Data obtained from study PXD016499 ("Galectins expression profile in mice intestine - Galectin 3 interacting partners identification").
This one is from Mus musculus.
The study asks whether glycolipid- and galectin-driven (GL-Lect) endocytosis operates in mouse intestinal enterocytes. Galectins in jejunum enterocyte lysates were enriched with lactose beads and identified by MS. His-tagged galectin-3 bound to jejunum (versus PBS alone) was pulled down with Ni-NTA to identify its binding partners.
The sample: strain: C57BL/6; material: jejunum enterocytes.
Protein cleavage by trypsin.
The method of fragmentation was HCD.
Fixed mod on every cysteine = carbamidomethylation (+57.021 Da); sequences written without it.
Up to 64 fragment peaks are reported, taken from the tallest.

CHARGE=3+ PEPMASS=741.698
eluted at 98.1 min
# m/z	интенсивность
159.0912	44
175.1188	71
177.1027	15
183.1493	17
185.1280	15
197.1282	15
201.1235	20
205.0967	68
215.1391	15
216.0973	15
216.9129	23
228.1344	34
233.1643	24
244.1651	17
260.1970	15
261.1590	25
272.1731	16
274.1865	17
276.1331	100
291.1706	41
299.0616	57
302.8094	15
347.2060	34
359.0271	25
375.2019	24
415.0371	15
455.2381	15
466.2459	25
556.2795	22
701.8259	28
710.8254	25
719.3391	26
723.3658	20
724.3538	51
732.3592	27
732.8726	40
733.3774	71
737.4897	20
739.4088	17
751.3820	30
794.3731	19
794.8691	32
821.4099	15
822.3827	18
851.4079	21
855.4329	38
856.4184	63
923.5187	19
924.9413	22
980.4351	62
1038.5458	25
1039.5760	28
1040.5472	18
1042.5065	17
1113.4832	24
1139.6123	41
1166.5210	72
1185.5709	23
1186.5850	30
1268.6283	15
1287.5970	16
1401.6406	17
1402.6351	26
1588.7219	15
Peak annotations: -
Peptide call: none found